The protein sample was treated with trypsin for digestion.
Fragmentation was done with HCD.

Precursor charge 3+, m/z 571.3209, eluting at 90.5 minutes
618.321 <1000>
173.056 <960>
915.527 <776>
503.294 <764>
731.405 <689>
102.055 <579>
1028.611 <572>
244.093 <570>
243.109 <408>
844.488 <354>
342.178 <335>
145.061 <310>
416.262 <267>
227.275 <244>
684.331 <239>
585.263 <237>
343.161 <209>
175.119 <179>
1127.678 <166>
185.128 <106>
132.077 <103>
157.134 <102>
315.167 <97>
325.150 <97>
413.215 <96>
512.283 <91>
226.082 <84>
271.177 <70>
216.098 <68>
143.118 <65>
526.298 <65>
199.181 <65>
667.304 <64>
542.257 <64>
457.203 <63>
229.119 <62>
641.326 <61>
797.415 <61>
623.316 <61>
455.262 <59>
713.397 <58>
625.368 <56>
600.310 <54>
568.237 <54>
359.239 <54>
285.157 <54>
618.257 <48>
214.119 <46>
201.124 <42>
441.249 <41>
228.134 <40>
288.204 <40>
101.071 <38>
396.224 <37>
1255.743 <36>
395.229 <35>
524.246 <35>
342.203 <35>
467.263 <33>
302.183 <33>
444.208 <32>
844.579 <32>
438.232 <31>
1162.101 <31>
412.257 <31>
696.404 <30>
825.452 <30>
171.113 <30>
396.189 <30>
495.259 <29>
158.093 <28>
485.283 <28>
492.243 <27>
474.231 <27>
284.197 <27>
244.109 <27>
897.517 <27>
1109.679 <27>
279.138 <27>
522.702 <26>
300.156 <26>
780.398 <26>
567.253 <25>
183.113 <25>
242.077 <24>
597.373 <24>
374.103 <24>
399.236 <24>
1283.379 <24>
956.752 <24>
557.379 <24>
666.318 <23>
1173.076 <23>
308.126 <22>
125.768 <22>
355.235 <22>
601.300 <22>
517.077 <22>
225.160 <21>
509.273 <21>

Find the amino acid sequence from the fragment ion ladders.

At charge 3+, a precursor m/z of 571.3209 gives a neutral mass of 1710.941 Da.

Starting from water plus a proton (19.018), the y series reads from the C-terminus:
y1 175.119: +156.101 = R
y2 288.204: +113.085 = L/I
y3 359.239: +71.035 = A
y4 416.262: +57.023 = G
y5 503.294: +87.032 = S
y6 618.321: +115.027 = D
y7 731.405: +113.084 = L/I
y8 844.488: +113.083 = L/I
y9 915.527: +71.039 = A
y10 1028.611: +113.084 = L/I
y11 1127.678: +99.067 = V
y12 1255.743: +128.065 = Q
Step from the last y ion to MH+: 456.21 = an open gap

b series from the N-terminal end, starting value H+ (1.007):
b 173.056: +172.049 = a gap that may be D + G (this step gives no order)
b 244.093: +71.037 = A
b 343.161: +99.068 = V
b 457.203: +114.042 = N
b 585.263: +128.060 = Q
b 684.331: +99.068 = V
b 797.415: +113.084 = L/I

Sequence with mass gaps: {172.049}AVNQVLALLDSGALR. Leu and Ile weigh the same, so both are written L.

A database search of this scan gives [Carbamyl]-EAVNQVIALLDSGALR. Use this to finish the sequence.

[Carbamyl]-E accounts for the 172.049 gap (calc. 172.048).
Total: 1710.926 Da calculated, 1710.941 Da from the precursor.

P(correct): 90%
Fragment ions: 101.07 is immonium Q | 102.06 is immonium E | 143.12 is AV-CO internal | 145.06 is a1 | 157.13 is IA-CO internal | 158.09 is y1-NH3 | 171.11 is AV internal | 173.06 is b1 | 175.12 is y1 | 185.13 is IA internal | 201.12 is LD-CO internal | 214.12 is VN internal | 216.10 is a2 | 226.08 is b2-H2O | 228.13 is QV internal | 229.12 is LD internal | 243.11 is NQ internal | 244.09 is b2 | 271.18 is y2-NH3 | 284.20 is VIA internal | 285.16 is AVN internal | 288.20 is y2 | 315.17 is a3 | 325.15 is b3-H2O | 342.18 is VNQ internal | 342.20 is LLD internal | 343.16 is b3 | 359.24 is y3 | 399.24 is y4-NH3 | 412.26 is QVIA internal | 413.22 is AVNQ internal | 416.26 is y4 | 441.25 is VNQV internal | 455.26 is NQVI internal | 457.20 is b4 | 485.28 is y5-H2O | 503.29 is y5 | 567.25 is b5-H2O | 568.24 is b5-NH3 | 585.26 is b5 | 600.31 is y6-H2O | 601.30 is y6-NH3 | 618.32 is y6 | 666.32 is b6-H2O | 667.30 is b6-NH3 | 684.33 is b6 | 713.40 is y7-H2O | 731.41 is y7 | 797.42 is b7 | 844.49 is y8 | 897.52 is y9-H2O | 915.53 is y9 | 1028.61 is y10 | 1127.68 is y11 | 1255.74 is y12